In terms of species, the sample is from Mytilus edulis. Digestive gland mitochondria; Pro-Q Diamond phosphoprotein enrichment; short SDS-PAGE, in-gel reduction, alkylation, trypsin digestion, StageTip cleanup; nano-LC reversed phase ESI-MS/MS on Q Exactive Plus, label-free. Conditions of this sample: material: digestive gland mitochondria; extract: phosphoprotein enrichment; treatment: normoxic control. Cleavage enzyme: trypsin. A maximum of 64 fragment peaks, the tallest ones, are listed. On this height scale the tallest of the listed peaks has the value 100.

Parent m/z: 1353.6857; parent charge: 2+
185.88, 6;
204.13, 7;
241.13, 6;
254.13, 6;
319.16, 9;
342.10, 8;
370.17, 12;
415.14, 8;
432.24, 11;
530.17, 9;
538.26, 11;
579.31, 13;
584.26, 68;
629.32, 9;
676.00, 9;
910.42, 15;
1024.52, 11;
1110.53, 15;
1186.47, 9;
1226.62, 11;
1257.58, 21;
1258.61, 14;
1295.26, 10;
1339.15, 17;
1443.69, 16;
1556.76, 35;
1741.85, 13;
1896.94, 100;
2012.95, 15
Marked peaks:
538.26	y4
910.42	y8
1110.53	y10
1443.69	y12
1556.76	y13
1896.94	y17
579.31	b6-17
370.17	int PGSQ
584.26	int PGSQVD
Possible identities:
1. LLPGSQVDPGSVLWFSIGSIDSFER, 90%
PTMs: none
Chemical formula: C124H188N30O38
Mass error: -4.9 ppm
Explained intensity: 57%
Bonds covered: 6 of 24
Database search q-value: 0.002
Source protein: AFG3 (MEDL_41288, A0A8S3TA38)
Residues: 1446-1470
Protein's organism: Mytilus edulis
Order taken from the database: L1-D8, P9-V12, W14-F15, S16-I17, G18-D21, S22-R25